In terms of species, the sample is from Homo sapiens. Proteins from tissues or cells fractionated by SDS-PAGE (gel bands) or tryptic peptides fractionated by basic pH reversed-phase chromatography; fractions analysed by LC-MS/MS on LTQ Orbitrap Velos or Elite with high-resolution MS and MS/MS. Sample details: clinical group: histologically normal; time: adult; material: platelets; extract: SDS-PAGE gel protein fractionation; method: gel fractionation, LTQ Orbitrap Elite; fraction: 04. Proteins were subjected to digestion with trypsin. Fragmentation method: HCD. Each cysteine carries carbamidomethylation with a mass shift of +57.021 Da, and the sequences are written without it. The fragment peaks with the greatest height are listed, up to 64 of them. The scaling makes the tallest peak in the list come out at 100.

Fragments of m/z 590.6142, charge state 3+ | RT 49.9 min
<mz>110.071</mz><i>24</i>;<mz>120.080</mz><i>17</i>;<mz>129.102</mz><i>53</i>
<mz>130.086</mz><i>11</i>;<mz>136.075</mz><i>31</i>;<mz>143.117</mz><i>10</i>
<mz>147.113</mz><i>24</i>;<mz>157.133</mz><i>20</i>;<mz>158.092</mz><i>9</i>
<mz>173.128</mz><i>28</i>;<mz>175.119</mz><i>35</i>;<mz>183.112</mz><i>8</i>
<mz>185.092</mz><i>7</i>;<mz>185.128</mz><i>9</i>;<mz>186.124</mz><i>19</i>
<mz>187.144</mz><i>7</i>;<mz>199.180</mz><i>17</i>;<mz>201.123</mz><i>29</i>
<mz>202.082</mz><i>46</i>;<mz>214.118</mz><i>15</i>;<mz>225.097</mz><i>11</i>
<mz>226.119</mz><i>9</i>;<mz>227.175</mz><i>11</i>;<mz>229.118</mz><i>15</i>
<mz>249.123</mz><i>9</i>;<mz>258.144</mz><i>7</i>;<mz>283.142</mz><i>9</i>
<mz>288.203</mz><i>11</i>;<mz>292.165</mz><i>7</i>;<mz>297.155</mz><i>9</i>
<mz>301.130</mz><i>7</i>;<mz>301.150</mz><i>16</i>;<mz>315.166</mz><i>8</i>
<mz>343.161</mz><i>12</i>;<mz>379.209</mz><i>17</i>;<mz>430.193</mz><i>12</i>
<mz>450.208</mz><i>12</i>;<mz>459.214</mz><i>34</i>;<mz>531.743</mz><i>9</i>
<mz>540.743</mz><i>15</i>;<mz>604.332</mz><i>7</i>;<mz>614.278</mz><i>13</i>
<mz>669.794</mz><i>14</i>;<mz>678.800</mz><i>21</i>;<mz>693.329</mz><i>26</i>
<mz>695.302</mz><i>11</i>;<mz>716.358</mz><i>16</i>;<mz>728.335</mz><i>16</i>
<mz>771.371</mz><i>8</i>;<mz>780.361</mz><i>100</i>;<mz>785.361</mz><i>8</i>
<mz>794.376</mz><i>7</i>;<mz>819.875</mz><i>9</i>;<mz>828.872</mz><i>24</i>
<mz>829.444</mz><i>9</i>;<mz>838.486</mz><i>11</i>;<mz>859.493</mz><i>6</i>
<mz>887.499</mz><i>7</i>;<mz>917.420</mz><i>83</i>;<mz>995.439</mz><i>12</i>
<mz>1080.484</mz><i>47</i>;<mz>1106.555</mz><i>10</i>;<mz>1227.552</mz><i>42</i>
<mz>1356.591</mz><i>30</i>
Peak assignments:
m/z 175.119: y1
m/z 379.209: y3
m/z 693.329: y6
m/z 780.361: y7
m/z 917.420: y8
m/z 459.214: y8^2
m/z 1080.484: y9
m/z 540.743: y9^2
m/z 1227.552: y10
m/z 614.278: y10^2
m/z 1356.591: y11
m/z 678.800: y11^2
m/z 728.335: y12^2
m/z 785.361: y13^2
m/z 828.872: y14^2
m/z 201.123: b2
m/z 315.166: b3
m/z 158.092: y1-17
m/z 450.208: y8-18^2
m/z 531.743: y9-18^2
m/z 669.794: y11-18^2
m/z 183.112: b2-18
m/z 297.155: b3-18
m/z 173.128: a2
m/z 186.124: int. NV-28
m/z 202.082: int. SN
m/z 214.118: int. NV
m/z 225.097: int. HS
m/z 229.118: int. VE
m/z 283.142: int. SNV-18
m/z 301.130: int. YH
m/z 301.150: int. SNV
m/z 343.161: int. NVE
m/z 430.193: int. SNVE
m/z 110.071: imm. H
m/z 120.080: imm. F
m/z 136.075: imm. Y
First choice: ISNVEFYHSGQEGFR (prob. 0.99)
Modified residues: none
Calculated monoisotopic mass: 1768.8169 Da
Precursor error: +2.2 ppm
Matched intensity: 73%
Bond coverage: 11 of 14
Source protein: Fibrocystin-L (PKHD1L1, Q86WI1)
Organism: Homo sapiens
Observed mass: 1768.821 Da